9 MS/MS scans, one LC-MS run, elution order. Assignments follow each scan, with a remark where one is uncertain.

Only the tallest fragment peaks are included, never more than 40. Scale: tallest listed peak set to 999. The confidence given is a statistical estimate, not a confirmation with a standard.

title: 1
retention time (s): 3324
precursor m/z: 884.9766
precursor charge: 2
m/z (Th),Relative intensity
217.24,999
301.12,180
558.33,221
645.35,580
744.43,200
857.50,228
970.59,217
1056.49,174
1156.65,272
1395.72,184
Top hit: LANGQQGEIIVSGPAVSK isolated at M+1
Probability: 90%
Mods: none | Stretches of unproven order: L1-Q6, G7-E8, G13-K18
Peak annotations:
- 558.33: y6+
- 645.35: y7+
- 744.43: y8+
- 857.50: y9+
- 970.59: y10+
- 1156.65: y12+
- 1395.72: y14-NH3+

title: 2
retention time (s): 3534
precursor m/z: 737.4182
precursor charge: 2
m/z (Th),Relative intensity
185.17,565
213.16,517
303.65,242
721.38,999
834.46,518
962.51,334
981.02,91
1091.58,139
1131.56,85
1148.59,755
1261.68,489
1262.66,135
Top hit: none found

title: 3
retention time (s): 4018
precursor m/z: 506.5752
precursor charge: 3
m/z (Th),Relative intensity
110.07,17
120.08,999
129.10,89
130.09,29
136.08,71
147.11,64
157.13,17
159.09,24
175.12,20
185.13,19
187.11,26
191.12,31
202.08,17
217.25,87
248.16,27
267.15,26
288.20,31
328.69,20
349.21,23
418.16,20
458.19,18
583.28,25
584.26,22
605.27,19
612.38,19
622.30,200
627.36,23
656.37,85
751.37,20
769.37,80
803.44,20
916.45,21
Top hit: no peptide assigned

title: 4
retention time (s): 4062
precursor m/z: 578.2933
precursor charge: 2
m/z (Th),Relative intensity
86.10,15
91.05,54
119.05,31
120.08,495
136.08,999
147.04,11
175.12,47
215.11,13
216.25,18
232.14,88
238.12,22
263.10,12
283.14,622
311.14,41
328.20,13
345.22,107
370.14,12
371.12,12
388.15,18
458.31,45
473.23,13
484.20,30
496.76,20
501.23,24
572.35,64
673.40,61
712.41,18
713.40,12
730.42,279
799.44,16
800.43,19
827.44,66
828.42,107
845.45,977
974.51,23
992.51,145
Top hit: unidentified

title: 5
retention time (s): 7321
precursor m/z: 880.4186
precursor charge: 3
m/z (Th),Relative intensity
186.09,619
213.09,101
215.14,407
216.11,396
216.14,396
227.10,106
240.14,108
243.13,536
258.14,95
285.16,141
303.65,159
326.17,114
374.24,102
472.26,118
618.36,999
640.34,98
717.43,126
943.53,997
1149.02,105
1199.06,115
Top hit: not identified

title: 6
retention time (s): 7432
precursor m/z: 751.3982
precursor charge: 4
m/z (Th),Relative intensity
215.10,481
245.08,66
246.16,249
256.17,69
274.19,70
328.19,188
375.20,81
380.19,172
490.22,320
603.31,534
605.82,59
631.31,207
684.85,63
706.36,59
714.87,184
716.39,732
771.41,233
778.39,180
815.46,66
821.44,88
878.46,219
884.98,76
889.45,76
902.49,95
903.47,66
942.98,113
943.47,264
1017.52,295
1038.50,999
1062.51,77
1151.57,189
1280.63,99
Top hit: unassigned
Part of the spectrum fits: KENMVQRPLNFALVDEVDSVLIDEAR [z=4] - y2+ 246.16, y3+ 375.20, y4+ 490.22, y5+ 603.31, y6+ 716.39, y7+ 815.46, y9+ 1017.52

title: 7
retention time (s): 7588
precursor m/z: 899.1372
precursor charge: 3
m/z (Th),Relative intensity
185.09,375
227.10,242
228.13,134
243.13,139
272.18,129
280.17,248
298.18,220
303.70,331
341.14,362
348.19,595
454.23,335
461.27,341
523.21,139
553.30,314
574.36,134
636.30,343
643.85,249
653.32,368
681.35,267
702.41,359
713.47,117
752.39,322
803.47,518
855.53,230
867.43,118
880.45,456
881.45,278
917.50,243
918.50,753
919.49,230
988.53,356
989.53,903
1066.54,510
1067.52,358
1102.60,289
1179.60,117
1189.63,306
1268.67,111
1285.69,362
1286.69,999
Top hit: no reliable match

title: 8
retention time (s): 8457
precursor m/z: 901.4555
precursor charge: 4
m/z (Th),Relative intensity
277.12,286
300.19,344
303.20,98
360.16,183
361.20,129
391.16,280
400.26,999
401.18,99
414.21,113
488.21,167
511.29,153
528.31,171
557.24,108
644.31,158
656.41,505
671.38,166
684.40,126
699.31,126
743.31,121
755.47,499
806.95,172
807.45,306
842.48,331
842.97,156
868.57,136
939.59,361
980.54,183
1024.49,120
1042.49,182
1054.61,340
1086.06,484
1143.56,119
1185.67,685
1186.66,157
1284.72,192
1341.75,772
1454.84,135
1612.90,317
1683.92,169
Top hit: no peptide assigned

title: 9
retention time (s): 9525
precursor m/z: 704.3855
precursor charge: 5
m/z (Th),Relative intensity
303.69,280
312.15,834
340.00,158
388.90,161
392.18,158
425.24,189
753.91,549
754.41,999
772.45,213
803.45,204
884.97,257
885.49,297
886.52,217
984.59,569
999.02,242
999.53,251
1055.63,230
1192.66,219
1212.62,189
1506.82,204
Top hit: unidentified

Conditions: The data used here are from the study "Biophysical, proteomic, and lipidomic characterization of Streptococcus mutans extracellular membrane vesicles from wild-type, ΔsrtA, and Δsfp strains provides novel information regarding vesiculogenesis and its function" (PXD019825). The specimen is from Streptococcus mutans serotype C. Sample conditions: material: cytoplasmic membrane; medium: Terleckyj defined medium; genotype: sfp deletion. Cleavage enzyme: trypsin. Source instrument: Q Exactive HF.